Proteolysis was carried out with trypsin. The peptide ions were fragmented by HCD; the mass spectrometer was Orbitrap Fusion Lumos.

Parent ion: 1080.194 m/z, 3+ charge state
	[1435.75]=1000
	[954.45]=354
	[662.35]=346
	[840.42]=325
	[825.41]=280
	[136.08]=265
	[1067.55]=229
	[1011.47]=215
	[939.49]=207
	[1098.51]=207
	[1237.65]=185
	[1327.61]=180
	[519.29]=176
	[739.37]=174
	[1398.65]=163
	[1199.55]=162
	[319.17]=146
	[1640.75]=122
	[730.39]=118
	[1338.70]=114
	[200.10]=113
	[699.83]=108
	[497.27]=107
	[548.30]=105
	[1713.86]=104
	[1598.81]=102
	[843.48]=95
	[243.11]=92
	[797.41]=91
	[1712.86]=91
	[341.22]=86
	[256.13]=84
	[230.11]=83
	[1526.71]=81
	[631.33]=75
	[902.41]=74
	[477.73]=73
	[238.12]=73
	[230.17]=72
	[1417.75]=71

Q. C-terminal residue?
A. R, arginine.

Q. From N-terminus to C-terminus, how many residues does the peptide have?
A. Number of residues: 28.

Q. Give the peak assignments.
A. y3 (319.17), y5 (519.29), y7 (739.37), y8 (840.42), y9 (939.49), y10 (1067.55), y12 (1237.65), y13 (1338.70), y14 (1435.75), y15 (1598.81), y16 (1712.86), b3 (548.30), b4 (662.35), b5 (825.41), b6 (954.45), b7 (1011.47), b8 (1098.51), b9 (1199.55), b10 (1327.61), b11 (1398.65), b12 (1526.71), b13 (1640.75), y14-H2O (1417.75), a5 (797.41), int QA (200.10), int TQ (230.11), int PTG-H2O (238.12), int QN (243.11), int PTG (256.13), int LQV (341.22), int PTGLQ (497.27), immonium Y (136.08), intact tag (230.17), y16 isotope (1713.86)

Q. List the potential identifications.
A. [TMT6plex]-GNFNYEGSTQAQNYPTGLQVTGYSISGR
Estimated confidence: high

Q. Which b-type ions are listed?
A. b3, b4, b5, b6, b7, b8, b9, b10, b11, b12 and b13.

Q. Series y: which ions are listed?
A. y3, y5, y7, y8, y9, y10, y12, y13, y14, y15 and y16.

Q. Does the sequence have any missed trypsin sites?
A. No, none.